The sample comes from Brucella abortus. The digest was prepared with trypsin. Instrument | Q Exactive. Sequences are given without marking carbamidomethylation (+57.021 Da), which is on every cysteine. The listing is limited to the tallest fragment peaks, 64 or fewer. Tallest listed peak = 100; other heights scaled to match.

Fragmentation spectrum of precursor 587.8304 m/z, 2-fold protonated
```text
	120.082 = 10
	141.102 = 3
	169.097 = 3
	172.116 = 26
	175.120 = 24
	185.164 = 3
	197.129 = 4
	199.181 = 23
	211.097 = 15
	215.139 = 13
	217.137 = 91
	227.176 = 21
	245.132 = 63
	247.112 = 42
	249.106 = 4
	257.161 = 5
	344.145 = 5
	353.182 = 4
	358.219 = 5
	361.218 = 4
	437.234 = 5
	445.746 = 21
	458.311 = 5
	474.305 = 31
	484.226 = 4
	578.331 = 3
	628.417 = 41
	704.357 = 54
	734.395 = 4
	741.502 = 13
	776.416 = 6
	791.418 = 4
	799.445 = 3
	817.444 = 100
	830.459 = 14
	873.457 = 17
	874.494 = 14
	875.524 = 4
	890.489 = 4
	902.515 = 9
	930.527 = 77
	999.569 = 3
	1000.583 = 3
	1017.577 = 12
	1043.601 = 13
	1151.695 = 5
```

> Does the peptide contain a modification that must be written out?
No, none.

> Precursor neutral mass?
That works out to 1173.646 Da: (m/z − 1.00728) × 2.

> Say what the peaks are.
175.120 [y1 +R]; 361.218 [y3 +SV]; 474.305 [y4 +I]; 704.357 [y6 +DD]; 817.444 [y7 +L]; 930.527 [y8 +I]; 1043.601 [y9 +L]; 245.132 [b2 +ML]; 358.219 [b3 +I]; 257.161 [y2-NH3]; 217.137 [a2]; 199.181 [internal-LI-CO]; 227.176 [internal-LI]; 344.145 [internal-LDD]

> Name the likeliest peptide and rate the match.
MLILDDISVR, probability 0.99

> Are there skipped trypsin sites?
There are none.

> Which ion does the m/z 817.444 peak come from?
m/z 817.444 represents y7, namely the last 7 residues (LDDISVR), charge 1+.

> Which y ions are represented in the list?
y1, y3, y4, y6, y7, y8 and y9.

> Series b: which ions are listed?
b2 and b3.